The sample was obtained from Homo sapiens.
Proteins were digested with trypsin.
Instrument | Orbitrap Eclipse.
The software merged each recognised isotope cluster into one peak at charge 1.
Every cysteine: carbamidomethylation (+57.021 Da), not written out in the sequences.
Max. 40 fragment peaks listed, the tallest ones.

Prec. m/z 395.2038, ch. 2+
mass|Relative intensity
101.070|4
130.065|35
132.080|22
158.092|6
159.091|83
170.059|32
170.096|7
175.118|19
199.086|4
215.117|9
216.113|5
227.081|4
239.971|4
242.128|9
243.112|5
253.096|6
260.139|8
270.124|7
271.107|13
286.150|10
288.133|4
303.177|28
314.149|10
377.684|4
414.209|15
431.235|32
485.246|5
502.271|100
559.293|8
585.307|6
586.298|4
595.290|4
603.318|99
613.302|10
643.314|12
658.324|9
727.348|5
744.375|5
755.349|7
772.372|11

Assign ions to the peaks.
175.118  y1+
303.177  y3+
431.235  y4+
502.271  y5+
603.318  y6+
288.133  b2+
158.092  y1-NH3+
286.150  y3-NH3+
414.209  y4-NH3+
485.246  y5-NH3+
585.307  y6-H2O+
586.298  y6-NH3+
270.124  b2-H2O+
260.139  a2+
101.070  immonium Q
159.091  immonium W

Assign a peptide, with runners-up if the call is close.
- WTAQGAR, 90%

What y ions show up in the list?
y1, y3, y4, y5 and y6.

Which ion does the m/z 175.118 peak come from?
The ion at m/z 175.118 is y1+, corresponding to the last residue (R), charge 1+.

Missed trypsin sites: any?
There are none.